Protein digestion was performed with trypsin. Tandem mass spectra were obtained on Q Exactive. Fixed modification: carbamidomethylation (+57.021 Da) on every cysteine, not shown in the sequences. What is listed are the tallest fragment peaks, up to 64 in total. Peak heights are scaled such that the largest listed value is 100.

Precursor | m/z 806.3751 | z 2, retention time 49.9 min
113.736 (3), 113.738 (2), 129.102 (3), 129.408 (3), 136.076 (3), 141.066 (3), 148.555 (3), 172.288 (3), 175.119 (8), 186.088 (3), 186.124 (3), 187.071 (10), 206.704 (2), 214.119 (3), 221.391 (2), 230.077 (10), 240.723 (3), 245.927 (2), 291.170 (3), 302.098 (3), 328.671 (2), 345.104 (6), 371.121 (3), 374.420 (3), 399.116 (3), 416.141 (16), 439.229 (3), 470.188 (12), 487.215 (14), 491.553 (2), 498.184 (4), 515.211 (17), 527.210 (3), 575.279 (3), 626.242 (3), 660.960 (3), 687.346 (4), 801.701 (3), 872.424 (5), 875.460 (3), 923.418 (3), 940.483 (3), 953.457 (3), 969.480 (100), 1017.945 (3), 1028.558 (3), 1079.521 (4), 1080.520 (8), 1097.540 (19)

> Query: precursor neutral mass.
It comes to 1610.736 Da, via (m/z − 1.00728) × 2.

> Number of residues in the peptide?
14 residues long.

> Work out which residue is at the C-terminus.
R (arginine).

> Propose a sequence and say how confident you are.
1. ADDNVQPGQTFTYR | 99%

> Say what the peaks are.
175.119 -> y1 | 439.229 -> y3 | 687.346 -> y5 | 872.424 -> y7 | 969.480 -> y8 | 1097.540 -> y9 | 187.071 -> b2 | 302.098 -> b3 | 416.141 -> b4 | 515.211 -> b5 | 1079.521 -> y9-H2O | 1080.520 -> y9-NH3 | 399.116 -> b4-NH3 | 498.184 -> b5-NH3 | 626.242 -> b6-NH3 | 487.215 -> a5 | 186.088 -> internal GQ | 186.124 -> internal NV-CO | 214.119 -> internal NV | 230.077 -> internal DN | 345.104 -> internal DDN | 136.076 -> Imm-Y

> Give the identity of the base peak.
m/z 969.480, ion y8, the last 8 residues (PGQTFTYR), charge 1+.

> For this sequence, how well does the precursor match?
A theoretical m/z of 806.3735 puts the error at +2.0 ppm.

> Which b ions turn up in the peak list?
b2, b3, b4 and b5.

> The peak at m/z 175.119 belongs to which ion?
m/z 175.119 = y1; the last residue (R), charge 1+.